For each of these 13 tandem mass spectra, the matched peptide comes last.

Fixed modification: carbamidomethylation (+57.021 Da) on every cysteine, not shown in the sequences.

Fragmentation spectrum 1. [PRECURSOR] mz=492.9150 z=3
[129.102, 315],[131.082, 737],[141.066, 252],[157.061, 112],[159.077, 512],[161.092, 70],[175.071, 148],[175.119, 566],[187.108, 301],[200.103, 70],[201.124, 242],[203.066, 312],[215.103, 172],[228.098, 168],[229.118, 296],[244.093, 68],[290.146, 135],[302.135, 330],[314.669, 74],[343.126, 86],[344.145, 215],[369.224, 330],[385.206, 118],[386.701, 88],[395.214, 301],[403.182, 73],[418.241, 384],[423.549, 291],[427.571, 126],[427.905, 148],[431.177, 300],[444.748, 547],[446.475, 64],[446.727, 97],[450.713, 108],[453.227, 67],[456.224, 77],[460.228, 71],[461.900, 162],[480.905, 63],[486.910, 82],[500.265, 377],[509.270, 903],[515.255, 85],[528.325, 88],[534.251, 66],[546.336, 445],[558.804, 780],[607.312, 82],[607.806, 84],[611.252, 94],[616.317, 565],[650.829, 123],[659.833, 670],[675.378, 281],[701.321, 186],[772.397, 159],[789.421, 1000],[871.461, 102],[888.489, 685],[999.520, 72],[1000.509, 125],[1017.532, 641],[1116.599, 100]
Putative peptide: GTSDVEVNEKKDR - 0.99
Mods: none
Monoisotopic mass: 1475.7216 Da
Protein: 60 kDa heat shock protein, mitochondrial (HSPD1, P10809)
Position in protein: 408-420
Observed mass: 1475.723 Da
Order not fixed by the main ion series: G1-T2
Ion assignments: 131.082 -> a2, 141.066 -> b2-H2O, 159.077 -> b2, 175.071 -> internal SD-CO, 175.119 -> y1, 187.108 -> internal DV-CO, 201.124 -> internal VE-CO, 203.066 -> internal SD, 215.103 -> internal DV, 228.098 -> b3-H2O, 229.118 -> internal VE, 244.093 -> internal NE, 290.146 -> y2, 302.135 -> internal SDV, 343.126 -> b4-H2O, 344.145 -> internal DVE, 386.701 -> y6-NH3^2, 395.214 -> y6^2, 403.182 -> internal TSDV, 418.241 -> y3, 431.177 -> internal SDVE, 444.748 -> y7^2, 486.910 -> precursor-H2O^3, 500.265 -> y8-H2O^2, 509.270 -> y8^2, 528.325 -> y4-H2O, 546.336 -> y4, 558.804 -> y9^2, 607.312 -> y10-H2O^2, 607.806 -> y10-NH3^2, 616.317 -> y10^2, 650.829 -> y11-H2O^2, 659.833 -> y11^2, 675.378 -> y5, 772.397 -> y6-NH3, 789.421 -> y6, 871.461 -> y7-NH3, 888.489 -> y7, 999.520 -> y8-H2O, 1000.509 -> y8-NH3, 1017.532 -> y8, 1116.599 -> y9

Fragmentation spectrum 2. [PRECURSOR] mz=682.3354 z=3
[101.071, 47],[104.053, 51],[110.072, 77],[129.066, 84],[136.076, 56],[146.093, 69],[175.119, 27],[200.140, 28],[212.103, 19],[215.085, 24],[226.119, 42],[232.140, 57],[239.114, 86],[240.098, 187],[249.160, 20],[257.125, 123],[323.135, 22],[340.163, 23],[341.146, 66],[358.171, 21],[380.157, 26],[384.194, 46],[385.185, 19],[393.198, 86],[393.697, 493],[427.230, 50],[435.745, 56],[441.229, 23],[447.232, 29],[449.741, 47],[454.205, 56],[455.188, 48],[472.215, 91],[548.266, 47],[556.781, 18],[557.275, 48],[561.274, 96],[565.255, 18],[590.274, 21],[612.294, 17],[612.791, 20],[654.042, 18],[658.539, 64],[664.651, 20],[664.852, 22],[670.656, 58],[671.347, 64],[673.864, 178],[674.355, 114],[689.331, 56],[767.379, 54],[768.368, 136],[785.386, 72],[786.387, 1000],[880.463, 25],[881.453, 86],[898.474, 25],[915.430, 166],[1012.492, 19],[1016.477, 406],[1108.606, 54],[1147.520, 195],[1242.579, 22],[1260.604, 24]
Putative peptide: [Acetyl]-SWRKANIMTEPQNSQGR - 0.99
Mods: acetylation on the N-terminus
Monoisotopic mass: 2043.9909 Da
Protein: Zinc finger protein 285 (ZNF285, Q96NJ3)
Position in protein: 149-165
Observed mass: 2043.984 Da
Order not fixed by the main ion series: S1-N6, S14-Q15
Ion assignments: 101.071 -> imm Q, 104.053 -> imm M, 175.119 -> y1, 200.140 -> internal KA, 226.119 -> internal PQ, 232.140 -> y2, 340.163 -> internal PQN, 385.185 -> y7-NH3^2, 393.697 -> y7^2, 447.232 -> y4, 557.275 -> b9-NH3^2, 561.274 -> y5, 565.255 -> y10-H2O^2, 689.331 -> y6, 786.387 -> y7, 915.430 -> y8, 1016.477 -> y9, 1147.520 -> y10, 1260.604 -> y11

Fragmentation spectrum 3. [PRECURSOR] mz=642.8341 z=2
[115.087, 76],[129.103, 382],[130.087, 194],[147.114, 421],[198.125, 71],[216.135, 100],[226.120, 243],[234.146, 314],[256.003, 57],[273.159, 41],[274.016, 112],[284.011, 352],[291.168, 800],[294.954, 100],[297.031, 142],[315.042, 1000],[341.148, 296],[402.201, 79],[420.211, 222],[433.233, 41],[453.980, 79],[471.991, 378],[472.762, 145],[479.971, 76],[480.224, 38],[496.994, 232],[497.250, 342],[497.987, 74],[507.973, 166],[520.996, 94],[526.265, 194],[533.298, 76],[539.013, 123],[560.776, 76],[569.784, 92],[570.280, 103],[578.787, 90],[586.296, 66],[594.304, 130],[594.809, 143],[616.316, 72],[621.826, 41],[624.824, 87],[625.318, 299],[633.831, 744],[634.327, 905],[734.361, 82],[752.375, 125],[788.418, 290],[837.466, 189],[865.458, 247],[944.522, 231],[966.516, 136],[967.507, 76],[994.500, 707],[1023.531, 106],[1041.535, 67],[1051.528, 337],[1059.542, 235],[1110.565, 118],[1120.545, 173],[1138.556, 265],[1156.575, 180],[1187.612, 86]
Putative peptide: PQDRPGTLEGSK - 0.99
Mods: none
Monoisotopic mass: 1283.6470 Da
Protein: Probable G-protein coupled receptor 156 (GPR156, Q8NFN8)
Position in protein: 668-679
Observed mass: 1283.654 Da
Order not fixed by the main ion series: G6-T7
Ion assignments: 129.103 -> y1-H2O, 130.087 -> y1-NH3, 147.114 -> y1, 198.125 -> a2, 216.135 -> y2-H2O, 226.120 -> b2, 234.146 -> y2, 273.159 -> y3-H2O, 291.168 -> y3, 341.148 -> b3, 402.201 -> y4-H2O, 420.211 -> y4, 433.233 -> b8^2, 472.762 -> y9^2, 480.224 -> b4-NH3, 497.250 -> b4, 526.265 -> b10^2, 533.298 -> y5, 560.776 -> b11-H2O^2, 569.784 -> b11^2, 594.304 -> b5, 633.831 -> precursor-H2O^2, 634.327 -> precursor-NH3^2, 734.361 -> b7-H2O, 752.375 -> b7, 788.418 -> y8, 837.466 -> a8, 865.458 -> b8, 944.522 -> y9, 994.500 -> b9, 1023.531 -> a10, 1041.535 -> y10-H2O, 1051.528 -> b10, 1059.542 -> y10, 1110.565 -> a11, 1120.545 -> b11-H2O, 1138.556 -> b11, 1187.612 -> y11

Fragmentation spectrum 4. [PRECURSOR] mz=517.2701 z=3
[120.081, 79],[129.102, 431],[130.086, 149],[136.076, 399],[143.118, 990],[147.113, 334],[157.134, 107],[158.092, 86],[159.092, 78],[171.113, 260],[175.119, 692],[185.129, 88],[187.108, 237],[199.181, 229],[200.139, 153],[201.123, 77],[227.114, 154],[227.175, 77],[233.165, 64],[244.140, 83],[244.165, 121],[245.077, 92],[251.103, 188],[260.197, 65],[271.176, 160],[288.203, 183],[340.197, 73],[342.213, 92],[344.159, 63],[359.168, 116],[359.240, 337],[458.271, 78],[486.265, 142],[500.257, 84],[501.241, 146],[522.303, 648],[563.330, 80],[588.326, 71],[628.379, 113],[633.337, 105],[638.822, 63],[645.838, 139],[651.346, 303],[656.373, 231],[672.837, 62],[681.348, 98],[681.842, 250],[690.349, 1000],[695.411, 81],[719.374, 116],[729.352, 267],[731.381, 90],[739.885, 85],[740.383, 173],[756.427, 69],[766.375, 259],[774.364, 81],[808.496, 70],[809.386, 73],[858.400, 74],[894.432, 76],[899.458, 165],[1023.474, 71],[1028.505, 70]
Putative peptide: AVSRLEQDEYALR - 0.99
Mods: none
Monoisotopic mass: 1548.7896 Da
Protein: Trifunctional enzyme subunit beta, mitochondrial (HADHB, P55084)
Position in protein: 235-247
Observed mass: 1548.788 Da
Order not fixed by the main ion series: S3-L5
Ion assignments: 136.076 -> imm Y, 143.118 -> a2, 157.134 -> internal AL-CO, 158.092 -> y1-NH3, 171.113 -> b2, 175.119 -> y1, 185.129 -> internal AL, 187.108 -> internal VS, 244.140 -> internal SR, 245.077 -> internal DE, 271.176 -> y2-NH3, 288.203 -> y2, 342.213 -> y3-NH3, 359.240 -> y3, 486.265 -> internal SRLE, 522.303 -> y4, 628.379 -> a6, 633.337 -> y5-H2O, 651.346 -> y5, 656.373 -> b6, 681.348 -> y11-H2O^2, 681.842 -> y11-NH3^2, 690.349 -> y11^2, 739.885 -> y12^2, 766.375 -> y6, 894.432 -> y7, 899.458 -> b8, 1023.474 -> y8, 1028.505 -> b9

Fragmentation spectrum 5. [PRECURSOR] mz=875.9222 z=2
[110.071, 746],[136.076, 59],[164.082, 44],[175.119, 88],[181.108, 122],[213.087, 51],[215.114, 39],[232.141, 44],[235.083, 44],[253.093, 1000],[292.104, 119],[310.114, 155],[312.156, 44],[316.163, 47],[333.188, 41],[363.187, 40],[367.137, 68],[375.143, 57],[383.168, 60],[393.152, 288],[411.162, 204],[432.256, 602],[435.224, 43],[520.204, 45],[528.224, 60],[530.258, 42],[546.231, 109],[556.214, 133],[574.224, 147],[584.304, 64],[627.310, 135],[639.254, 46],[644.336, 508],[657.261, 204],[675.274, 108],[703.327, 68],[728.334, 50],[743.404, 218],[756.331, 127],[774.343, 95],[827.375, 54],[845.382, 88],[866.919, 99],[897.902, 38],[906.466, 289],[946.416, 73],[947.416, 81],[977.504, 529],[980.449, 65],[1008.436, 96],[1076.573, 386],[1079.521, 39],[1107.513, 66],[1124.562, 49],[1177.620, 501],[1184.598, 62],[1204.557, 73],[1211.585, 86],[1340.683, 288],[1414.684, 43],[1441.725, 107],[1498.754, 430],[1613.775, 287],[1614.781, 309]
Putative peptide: HDGTYTVAYVPDVTGR - 0.99
Mods: none
Monoisotopic mass: 1749.8322 Da
Protein: Filamin-A (FLNA, P21333)
Position in protein: 1600-1615
Observed mass: 1749.830 Da
Order not fixed by the main ion series: none
Ion assignments: 110.071 -> imm H, 136.076 -> imm Y, 175.119 -> y1, 213.087 -> internal PD, 215.114 -> y2-NH3, 232.141 -> y2, 235.083 -> b2-H2O, 253.093 -> b2, 292.104 -> b3-H2O, 310.114 -> b3, 312.156 -> internal VPD, 316.163 -> y3-NH3, 333.188 -> y3, 383.168 -> a4, 393.152 -> b4-H2O, 411.162 -> b4, 432.256 -> y4, 435.224 -> internal YTVA, 530.258 -> y5-NH3, 546.231 -> a5, 556.214 -> b5-H2O, 574.224 -> b5, 627.310 -> y6-NH3, 644.336 -> y6, 657.261 -> b6-H2O, 675.274 -> b6, 743.404 -> y7, 756.331 -> b7-H2O, 774.343 -> b7, 827.375 -> b8-H2O, 845.382 -> b8, 866.919 -> precursor-H2O^2, 906.466 -> y8, 977.504 -> y9, 980.449 -> a9, 1008.436 -> b9, 1076.573 -> y10, 1079.521 -> a10, 1107.513 -> b10, 1177.620 -> y11, 1204.557 -> b11, 1340.683 -> y12, 1441.725 -> y13, 1498.754 -> y14, 1613.775 -> y15, 1614.781 -> y15 13C

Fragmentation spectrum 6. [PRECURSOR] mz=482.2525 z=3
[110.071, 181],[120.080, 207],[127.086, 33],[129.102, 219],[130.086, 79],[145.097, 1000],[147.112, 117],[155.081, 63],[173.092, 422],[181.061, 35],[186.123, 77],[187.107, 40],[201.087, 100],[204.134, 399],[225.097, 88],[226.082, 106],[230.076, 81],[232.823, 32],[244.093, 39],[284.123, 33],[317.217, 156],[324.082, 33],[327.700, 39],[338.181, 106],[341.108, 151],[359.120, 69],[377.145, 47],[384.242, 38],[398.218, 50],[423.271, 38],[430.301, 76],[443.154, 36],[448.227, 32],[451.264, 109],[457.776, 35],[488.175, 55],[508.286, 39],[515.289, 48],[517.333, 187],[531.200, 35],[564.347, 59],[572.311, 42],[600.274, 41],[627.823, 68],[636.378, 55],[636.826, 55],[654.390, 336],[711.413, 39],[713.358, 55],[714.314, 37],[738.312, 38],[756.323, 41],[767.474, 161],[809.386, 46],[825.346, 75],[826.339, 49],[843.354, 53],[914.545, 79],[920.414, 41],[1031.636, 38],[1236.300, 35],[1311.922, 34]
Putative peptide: TAENDFLHSLLGK - 0.99
Mods: none
Monoisotopic mass: 1443.7358 Da
Protein: Dedicator of cytokinesis protein 2 (DOCK2, Q92608)
Position in protein: 354-366
Observed mass: 1443.736 Da
Order not fixed by the main ion series: T1-A2
Ion assignments: 110.071 -> imm H, 120.080 -> imm F, 129.102 -> y1-H2O, 130.086 -> y1-NH3, 145.097 -> a2, 147.112 -> y1, 155.081 -> b2-H2O, 173.092 -> b2, 186.123 -> y2-H2O, 187.107 -> y2-NH3, 201.087 -> internal AE, 204.134 -> y2, 225.097 -> internal HS, 226.082 -> internal EN-H2O, 230.076 -> internal ND, 244.093 -> internal EN, 284.123 -> b3-H2O, 317.217 -> y3, 327.700 -> y6^2, 338.181 -> internal LHS, 341.108 -> internal END-H2O, 359.120 -> internal END, 377.145 -> internal NDF, 384.242 -> y7^2, 398.218 -> internal FLH, 430.301 -> y4, 451.264 -> internal LHSL, 457.776 -> y8^2, 515.289 -> y9^2, 517.333 -> y5, 531.200 -> b5, 572.311 -> y10^2, 627.823 -> y11-H2O^2, 636.378 -> y6-H2O, 636.826 -> y11^2, 654.390 -> y6, 767.474 -> y7, 914.545 -> y8

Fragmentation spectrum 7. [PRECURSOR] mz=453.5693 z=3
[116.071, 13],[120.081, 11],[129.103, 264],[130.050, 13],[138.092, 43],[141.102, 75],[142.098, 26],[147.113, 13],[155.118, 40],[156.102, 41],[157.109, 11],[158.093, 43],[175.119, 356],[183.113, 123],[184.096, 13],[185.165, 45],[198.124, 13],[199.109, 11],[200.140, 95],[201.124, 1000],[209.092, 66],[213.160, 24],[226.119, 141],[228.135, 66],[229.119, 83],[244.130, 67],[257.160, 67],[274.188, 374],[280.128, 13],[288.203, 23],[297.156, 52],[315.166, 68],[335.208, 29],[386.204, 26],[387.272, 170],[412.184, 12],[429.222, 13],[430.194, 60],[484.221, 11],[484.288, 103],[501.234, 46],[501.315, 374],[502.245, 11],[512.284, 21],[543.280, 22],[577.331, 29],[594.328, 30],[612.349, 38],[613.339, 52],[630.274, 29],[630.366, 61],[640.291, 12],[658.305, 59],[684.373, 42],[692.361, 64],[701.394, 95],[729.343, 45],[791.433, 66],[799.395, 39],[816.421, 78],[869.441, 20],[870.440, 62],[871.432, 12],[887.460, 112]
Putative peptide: DLDKADAENIVR - 0.99
Mods: none
Monoisotopic mass: 1357.6838 Da
Protein: Glucokinase regulatory protein (GCKR, Q14397)
Position in protein: 40-51
Observed mass: 1357.686 Da
Order not fixed by the main ion series: D1-L2, D3-K4
Ion assignments: 157.109 -> y1-H2O, 158.093 -> y1-NH3, 175.119 -> y1, 185.165 -> internal IV-CO, 200.140 -> internal KA, 201.124 -> a2, 213.160 -> internal IV, 228.135 -> internal NI, 229.119 -> b2, 244.130 -> internal DK, 257.160 -> y2-NH3, 274.188 -> y2, 315.166 -> internal DKA, 386.204 -> internal KADA, 387.272 -> y3, 430.194 -> internal DKAD, 484.288 -> y4-NH3, 501.315 -> y4, 543.280 -> b5, 612.349 -> y5-H2O, 640.291 -> b6-H2O, 658.305 -> b6, 684.373 -> y6-NH3, 701.394 -> y6, 729.343 -> b7, 799.395 -> y7-NH3, 816.421 -> y7, 869.441 -> y8-H2O, 870.440 -> y8-NH3, 887.460 -> y8

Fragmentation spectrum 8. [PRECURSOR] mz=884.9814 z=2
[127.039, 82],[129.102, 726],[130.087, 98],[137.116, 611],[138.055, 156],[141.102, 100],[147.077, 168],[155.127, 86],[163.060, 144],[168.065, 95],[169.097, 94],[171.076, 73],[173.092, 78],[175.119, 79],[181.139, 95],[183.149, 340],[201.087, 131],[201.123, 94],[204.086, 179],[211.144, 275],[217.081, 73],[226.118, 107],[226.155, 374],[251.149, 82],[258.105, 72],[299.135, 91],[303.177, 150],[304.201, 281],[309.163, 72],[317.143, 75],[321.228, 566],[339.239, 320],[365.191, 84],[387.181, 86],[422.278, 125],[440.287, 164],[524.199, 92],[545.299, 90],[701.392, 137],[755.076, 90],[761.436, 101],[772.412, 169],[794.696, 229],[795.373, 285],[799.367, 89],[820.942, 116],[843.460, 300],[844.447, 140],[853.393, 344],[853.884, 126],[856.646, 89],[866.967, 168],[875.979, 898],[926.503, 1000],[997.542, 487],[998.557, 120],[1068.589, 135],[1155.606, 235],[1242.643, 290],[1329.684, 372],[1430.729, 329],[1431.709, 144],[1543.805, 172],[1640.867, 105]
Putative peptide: KPLTSSSAAPQRPISTQ - 0.99
Mods: none
Monoisotopic mass: 1767.9479 Da
Protein: Microtubule-associated protein RP/EB family member 1 (MAPRE1, Q15691)
Position in protein: 151-167
Observed mass: 1767.948 Da
Order not fixed by the main ion series: P10-Q11, P13-S15
Ion assignments: 141.102 -> internal AP-CO, 147.077 -> y1, 169.097 -> internal AP, 183.149 -> internal PL-CO, 201.123 -> internal IS, 211.144 -> internal PL, 226.118 -> internal PQ, 226.155 -> b2, 317.143 -> y3-H2O, 321.228 -> b3-H2O, 339.239 -> b3, 422.278 -> b4-H2O, 440.287 -> b4, 545.299 -> y5, 701.392 -> b7, 761.436 -> b15^2, 772.412 -> b8, 820.942 -> y16^2, 843.460 -> b9, 875.979 -> precursor-H2O^2, 926.503 -> y8, 997.542 -> y9, 1068.589 -> b11, 1155.606 -> y11, 1242.643 -> y12, 1329.684 -> y13, 1430.729 -> y14, 1543.805 -> y15, 1640.867 -> y16

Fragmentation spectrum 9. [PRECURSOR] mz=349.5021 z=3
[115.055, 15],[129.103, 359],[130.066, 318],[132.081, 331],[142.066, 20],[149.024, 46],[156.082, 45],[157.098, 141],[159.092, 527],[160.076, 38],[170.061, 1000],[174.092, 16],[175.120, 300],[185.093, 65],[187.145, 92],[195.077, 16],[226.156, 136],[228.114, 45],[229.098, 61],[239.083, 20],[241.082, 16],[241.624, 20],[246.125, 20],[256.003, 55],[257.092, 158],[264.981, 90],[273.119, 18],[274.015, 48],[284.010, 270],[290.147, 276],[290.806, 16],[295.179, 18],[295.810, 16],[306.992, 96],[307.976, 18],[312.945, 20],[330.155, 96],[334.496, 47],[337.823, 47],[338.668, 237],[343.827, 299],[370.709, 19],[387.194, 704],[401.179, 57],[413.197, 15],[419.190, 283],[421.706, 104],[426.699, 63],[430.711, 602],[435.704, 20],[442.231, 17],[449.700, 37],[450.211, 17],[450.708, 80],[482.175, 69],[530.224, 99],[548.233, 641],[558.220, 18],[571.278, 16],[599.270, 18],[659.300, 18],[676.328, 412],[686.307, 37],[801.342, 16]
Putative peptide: WSPKEEDR - 0.99
Mods: none
Monoisotopic mass: 1045.4829 Da
Protein: Cystatin-SN (CST1, P01037)
Position in protein: 21-28
Observed mass: 1045.484 Da
Order not fixed by the main ion series: none
Ion assignments: 157.098 -> internal SP-CO, 159.092 -> imm W, 175.120 -> y1, 185.093 -> internal SP, 226.156 -> internal PK, 241.624 -> b4-NH3^2, 246.125 -> a2, 273.119 -> y2-NH3, 290.147 -> y2, 330.155 -> y5-NH3^2, 338.668 -> y5^2, 343.827 -> precursor-NH3^3, 387.194 -> y6^2, 401.179 -> y3-H2O, 419.190 -> y3, 421.706 -> y7-H2O^2, 430.711 -> y7^2, 442.231 -> internal SPKE, 530.224 -> y4-H2O, 548.233 -> y4, 599.270 -> internal PKEED, 659.300 -> y5-NH3, 676.328 -> y5

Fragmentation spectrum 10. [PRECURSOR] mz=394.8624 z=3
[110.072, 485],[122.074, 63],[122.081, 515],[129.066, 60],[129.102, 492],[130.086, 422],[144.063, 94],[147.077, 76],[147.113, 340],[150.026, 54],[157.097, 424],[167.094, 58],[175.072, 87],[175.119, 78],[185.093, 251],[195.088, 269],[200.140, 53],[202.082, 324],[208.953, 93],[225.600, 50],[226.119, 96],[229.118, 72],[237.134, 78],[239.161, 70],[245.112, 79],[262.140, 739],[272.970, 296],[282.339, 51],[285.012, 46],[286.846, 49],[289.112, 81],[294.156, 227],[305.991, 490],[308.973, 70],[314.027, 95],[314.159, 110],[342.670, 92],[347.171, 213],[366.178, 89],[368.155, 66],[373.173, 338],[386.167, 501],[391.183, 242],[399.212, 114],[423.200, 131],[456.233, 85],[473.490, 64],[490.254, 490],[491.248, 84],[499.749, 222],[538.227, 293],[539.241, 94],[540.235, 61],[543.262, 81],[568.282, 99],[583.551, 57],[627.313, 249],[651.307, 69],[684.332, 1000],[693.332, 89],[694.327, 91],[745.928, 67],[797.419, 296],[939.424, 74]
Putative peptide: PSSNIGHVEDK - 0.99
Mods: none
Monoisotopic mass: 1181.5677 Da
Protein: Lymphocyte transmembrane adapter 1 (LAX1, Q8IWV1)
Position in protein: 314-324
Observed mass: 1181.565 Da
Order not fixed by the main ion series: none
Ion assignments: 110.072 -> imm H, 129.102 -> y1-H2O, 130.086 -> y1-NH3, 147.077 -> internal SS-CO, 147.113 -> y1, 157.097 -> a2, 167.094 -> internal GH-CO, 175.072 -> internal SS, 185.093 -> b2, 195.088 -> internal GH, 202.082 -> internal SN, 229.118 -> internal VE, 237.134 -> internal HV, 245.112 -> y2-NH3, 262.140 -> y2, 289.112 -> internal SSN, 294.156 -> internal GHV, 314.159 -> y5^2, 342.670 -> y6^2, 347.171 -> b7^2, 366.178 -> internal HVE, 368.155 -> b4-H2O, 373.173 -> y3-H2O, 386.167 -> b4, 391.183 -> y3, 399.212 -> y7^2, 423.200 -> internal GHVE, 456.233 -> y8^2, 490.254 -> y4, 499.749 -> y9^2, 543.262 -> y10^2, 627.313 -> y5, 684.332 -> y6, 693.332 -> b7, 797.419 -> y7

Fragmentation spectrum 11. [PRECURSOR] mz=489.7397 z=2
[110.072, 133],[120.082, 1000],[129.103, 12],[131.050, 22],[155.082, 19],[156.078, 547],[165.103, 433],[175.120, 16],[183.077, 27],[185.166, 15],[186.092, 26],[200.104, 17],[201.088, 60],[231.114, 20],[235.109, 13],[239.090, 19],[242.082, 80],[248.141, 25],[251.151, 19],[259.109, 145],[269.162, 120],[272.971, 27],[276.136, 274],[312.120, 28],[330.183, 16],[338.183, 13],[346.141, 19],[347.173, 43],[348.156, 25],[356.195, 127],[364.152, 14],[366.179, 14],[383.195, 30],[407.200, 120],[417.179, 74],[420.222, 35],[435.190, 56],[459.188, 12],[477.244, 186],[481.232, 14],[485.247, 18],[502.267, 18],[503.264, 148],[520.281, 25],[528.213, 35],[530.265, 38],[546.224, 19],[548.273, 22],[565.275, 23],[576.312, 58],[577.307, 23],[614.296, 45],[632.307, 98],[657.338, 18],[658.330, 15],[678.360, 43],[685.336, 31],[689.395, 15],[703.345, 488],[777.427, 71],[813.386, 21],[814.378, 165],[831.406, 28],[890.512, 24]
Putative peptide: FQAEFSLH - 0.99
Mods: none
Monoisotopic mass: 977.4607 Da
Protein: Dual specificity protein phosphatase 6 (DUSP6, Q16828)
Position in protein: 139-146
Observed mass: 977.465 Da
Order not fixed by the main ion series: none
Ion assignments: 110.072 -> imm H, 120.082 -> imm F, 156.078 -> y1, 183.077 -> internal AE-H2O, 200.104 -> internal QA, 201.088 -> internal AE, 235.109 -> internal FS, 248.141 -> a2, 251.151 -> y2-H2O, 259.109 -> b2-NH3, 269.162 -> y2, 276.136 -> b2, 338.183 -> y3-H2O, 346.141 -> internal EFS-H2O, 347.173 -> b3, 348.156 -> internal AEF, 356.195 -> y3, 364.152 -> internal EFS, 407.200 -> y7-H2O^2, 435.190 -> internal AEFS, 459.188 -> b4-NH3, 481.232 -> precursor-NH3^2, 503.264 -> y4, 614.296 -> y5-H2O, 632.307 -> y5, 685.336 -> y6-H2O, 703.345 -> y6, 813.386 -> y7-H2O, 814.378 -> y7-NH3, 831.406 -> y7

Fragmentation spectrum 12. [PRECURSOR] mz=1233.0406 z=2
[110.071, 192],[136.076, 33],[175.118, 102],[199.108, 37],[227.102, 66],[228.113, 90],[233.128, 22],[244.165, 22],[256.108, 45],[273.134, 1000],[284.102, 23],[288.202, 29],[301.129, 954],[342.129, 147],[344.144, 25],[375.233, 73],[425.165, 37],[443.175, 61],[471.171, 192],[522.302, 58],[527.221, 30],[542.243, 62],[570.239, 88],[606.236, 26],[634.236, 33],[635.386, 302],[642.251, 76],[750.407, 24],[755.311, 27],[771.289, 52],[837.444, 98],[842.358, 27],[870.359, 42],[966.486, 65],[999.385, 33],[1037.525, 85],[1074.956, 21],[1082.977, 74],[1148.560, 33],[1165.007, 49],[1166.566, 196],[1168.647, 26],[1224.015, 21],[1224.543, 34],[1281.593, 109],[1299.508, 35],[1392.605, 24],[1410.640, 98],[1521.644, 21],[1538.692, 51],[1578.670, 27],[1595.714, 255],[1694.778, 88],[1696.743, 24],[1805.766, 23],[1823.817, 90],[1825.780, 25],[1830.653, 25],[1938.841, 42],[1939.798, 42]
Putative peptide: HYPEDEVGQEDEAESDIFSIR - 0.99
Mods: none
Monoisotopic mass: 2464.0666 Da
Protein: Complement component 1 Q subcomponent-binding protein, mitochondrial (C1QBP, Q07021)
Position in protein: 187-207
Observed mass: 2464.067 Da
Order not fixed by the main ion series: H1-Y2, P3-E4
Ion assignments: 110.071 -> imm H, 136.076 -> imm Y, 175.118 -> y1, 199.108 -> internal PE-CO, 227.102 -> internal PE, 273.134 -> a2, 288.202 -> y2, 301.129 -> b2, 342.129 -> internal PED, 344.144 -> internal DEV, 375.233 -> y3, 471.171 -> internal PEDE, 522.302 -> y4, 527.221 -> b4, 570.239 -> internal PEDEV, 635.386 -> y5, 642.251 -> b5, 750.407 -> y6, 771.289 -> b6, 837.444 -> y7, 870.359 -> b7, 966.486 -> y8, 1037.525 -> y9, 1082.977 -> y19^2, 1148.560 -> y10-H2O, 1166.566 -> y10, 1281.593 -> y11, 1299.508 -> b11, 1410.640 -> y12, 1538.692 -> y13, 1595.714 -> y14, 1694.778 -> y15, 1823.817 -> y16, 1938.841 -> y17

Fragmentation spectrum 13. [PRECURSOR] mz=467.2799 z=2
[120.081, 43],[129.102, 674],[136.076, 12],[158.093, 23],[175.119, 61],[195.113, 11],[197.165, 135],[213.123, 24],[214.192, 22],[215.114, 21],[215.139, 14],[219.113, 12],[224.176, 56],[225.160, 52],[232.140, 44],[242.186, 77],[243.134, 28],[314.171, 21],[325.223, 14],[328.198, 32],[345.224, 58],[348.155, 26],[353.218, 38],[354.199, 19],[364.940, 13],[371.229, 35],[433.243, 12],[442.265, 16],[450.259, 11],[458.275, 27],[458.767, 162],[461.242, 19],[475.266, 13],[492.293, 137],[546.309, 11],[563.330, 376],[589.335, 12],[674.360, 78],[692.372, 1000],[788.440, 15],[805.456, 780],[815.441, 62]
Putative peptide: KLEAFLGR - 0.99
Mods: none
Monoisotopic mass: 932.5444 Da
Protein: Sentrin-specific protease 8 (SENP8, Q96LD8)
Position in protein: 135-142
Observed mass: 932.545 Da
Order not fixed by the main ion series: none
Ion assignments: 120.081 -> imm F, 158.093 -> y1-NH3, 175.119 -> y1, 213.123 -> b4-NH3^2, 214.192 -> a2, 215.114 -> y2-NH3, 215.139 -> internal LE-CO, 219.113 -> internal AF, 224.176 -> b2-H2O, 225.160 -> b2-NH3, 232.140 -> y2, 242.186 -> b2, 243.134 -> internal LE, 314.171 -> internal LEA, 328.198 -> y3-NH3, 345.224 -> y3, 348.155 -> internal EAF, 353.218 -> b3-H2O, 354.199 -> b3-NH3, 371.229 -> b3, 442.265 -> b4, 458.275 -> precursor-H2O^2, 458.767 -> precursor-NH3^2, 461.242 -> internal LEAF, 475.266 -> y4-NH3, 492.293 -> y4, 546.309 -> y5-NH3, 563.330 -> y5, 589.335 -> b5, 674.360 -> y6-H2O, 692.372 -> y6, 805.456 -> y7

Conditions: The specimen is from Homo sapiens. Ions fragmented via HCD.